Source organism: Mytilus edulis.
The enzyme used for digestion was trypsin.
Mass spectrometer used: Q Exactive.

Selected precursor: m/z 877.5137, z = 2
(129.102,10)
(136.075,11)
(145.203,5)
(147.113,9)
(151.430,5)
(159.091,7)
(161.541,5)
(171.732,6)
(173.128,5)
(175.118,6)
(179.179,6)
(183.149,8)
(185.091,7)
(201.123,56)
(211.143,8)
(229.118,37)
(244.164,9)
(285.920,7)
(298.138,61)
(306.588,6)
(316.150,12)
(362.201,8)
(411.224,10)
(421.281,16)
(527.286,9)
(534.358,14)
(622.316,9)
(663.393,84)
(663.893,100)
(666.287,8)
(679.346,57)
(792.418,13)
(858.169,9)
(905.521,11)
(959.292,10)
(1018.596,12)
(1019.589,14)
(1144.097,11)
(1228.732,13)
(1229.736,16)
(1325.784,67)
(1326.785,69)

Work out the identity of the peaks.
663.893: y13++ M+1; 663.393: y13++; 1326.785: y13 M+1; 1325.784: y13; 298.138: b3-H2O; 679.346: y7; 201.123: a2; 229.118: b2; 1229.736: b12; 421.281: internal-LPPL; 792.418: y8; 1228.732: y12; 1018.596: y10; 316.150: b3; 136.075: immonium Y; 905.521: y9; 129.102: y1-H2O; 411.224: b4-H2O; 622.316: y6; 147.113: y1; 362.201: y4; 183.149: internal-LP-CO; 211.143: internal-LP

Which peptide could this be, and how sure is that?
DLSLPPLLLLGPYGTGK (confidence 90%)

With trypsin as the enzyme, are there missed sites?
There are none.

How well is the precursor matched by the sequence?
Computed m/z 877.5086, giving +5.9 ppm error.